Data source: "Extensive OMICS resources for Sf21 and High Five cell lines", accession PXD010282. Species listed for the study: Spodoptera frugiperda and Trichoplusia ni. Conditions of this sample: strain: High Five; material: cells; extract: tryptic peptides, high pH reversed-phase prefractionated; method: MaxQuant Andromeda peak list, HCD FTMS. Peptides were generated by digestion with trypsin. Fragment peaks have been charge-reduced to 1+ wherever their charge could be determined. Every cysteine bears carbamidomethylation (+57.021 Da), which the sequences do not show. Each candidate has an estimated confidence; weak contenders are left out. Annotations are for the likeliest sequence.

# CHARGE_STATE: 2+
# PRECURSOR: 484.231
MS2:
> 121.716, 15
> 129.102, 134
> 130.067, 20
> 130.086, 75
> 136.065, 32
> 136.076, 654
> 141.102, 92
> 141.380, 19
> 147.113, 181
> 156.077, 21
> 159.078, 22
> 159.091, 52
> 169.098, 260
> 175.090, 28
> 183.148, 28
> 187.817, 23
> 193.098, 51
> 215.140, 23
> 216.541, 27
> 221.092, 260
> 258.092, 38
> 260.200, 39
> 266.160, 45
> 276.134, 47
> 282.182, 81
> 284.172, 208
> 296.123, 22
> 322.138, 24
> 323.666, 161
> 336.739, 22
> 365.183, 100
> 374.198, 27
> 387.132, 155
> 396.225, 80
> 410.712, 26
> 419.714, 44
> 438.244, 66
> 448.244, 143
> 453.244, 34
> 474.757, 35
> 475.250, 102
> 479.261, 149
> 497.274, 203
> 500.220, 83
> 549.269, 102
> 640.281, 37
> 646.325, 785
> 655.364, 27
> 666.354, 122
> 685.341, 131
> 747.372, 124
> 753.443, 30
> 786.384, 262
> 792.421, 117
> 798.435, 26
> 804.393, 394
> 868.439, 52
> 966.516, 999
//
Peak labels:
- 147.113: y1 +K
- 260.200: y2 +L
- 549.269: y4 +CE
- 646.325: y5 +P
- 323.666: y5(2+)
- 747.372: y6 +T
- 804.393: y7 +G
- 221.092: b2 +YG
- 322.138: b3 +T
- 129.102: y1-18
- 130.086: y1-17
- 365.183: y6-18(2+)
- 786.384: y7-18
- 193.098: a2
- 159.078: int(GT)
- 258.092: int(PC)
- 387.132: int(PCE)
- 500.220: int(PCEL)
- 136.076: immonium Y
Assignment: YGTPCELK
Confidence in the match: 99%
Cleavages seen: 6 of 7; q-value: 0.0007